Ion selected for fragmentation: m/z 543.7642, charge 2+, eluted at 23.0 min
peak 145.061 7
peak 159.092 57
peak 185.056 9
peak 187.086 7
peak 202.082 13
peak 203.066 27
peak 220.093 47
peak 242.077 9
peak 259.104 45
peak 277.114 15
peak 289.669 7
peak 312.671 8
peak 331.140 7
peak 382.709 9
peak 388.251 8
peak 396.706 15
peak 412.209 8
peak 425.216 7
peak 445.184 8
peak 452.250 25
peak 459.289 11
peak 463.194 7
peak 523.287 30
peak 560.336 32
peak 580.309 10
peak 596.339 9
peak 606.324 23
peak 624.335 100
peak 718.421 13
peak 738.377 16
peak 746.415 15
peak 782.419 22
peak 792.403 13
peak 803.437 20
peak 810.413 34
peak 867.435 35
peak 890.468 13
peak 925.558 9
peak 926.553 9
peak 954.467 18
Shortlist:
1. (tmtpro)-M(ox)ATWGSN	almost certain
Mods: a TMTpro tag on the N-terminus and oxidation on M1 | Theoretical neutral mass: 1085.5136 Da | Mass error: +0.2 ppm | Intensity explained: 82% | Bonds covered: 6 of 6 | Protein: Glutathione S-transferase Mu 7 (Gstm7, Q80W21) | Organism: Mus musculus
Peak identities:
| m/z | ion |
|---|---|
| 145.061 | int GS |
| 159.092 | imm. W |
| 202.082 | y2-18 |
| 203.066 | y2-17 |
| 220.093 | y2 |
| 259.104 | y3-18 |
| 277.114 | y3 |
| 331.140 | int WGS |
| 445.184 | y4-18 |
| 452.250 | b1 |
| 459.289 | b2-64 |
| 463.194 | y4 |
| 523.287 | b2 |
| 560.336 | b3-64 |
| 596.339 | a3 |
| 606.324 | b3-18 |
| 624.335 | b3 |
| 746.415 | b4-64 |
| 782.419 | a4 |
| 792.403 | b4-18 |
| 803.437 | b5-64 |
| 810.413 | b4 |
| 867.435 | b5 |
| 890.468 | b6-64 |
| 954.467 | b6 |

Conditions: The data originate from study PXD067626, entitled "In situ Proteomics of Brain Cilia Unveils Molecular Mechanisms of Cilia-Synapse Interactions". The biological source of the sample is Mus musculus. Conditions of this sample: extract: streptavidin-enriched biotinylated proteins; fraction: fraction 5. Proteolysis: trypsin. These are HCD spectra.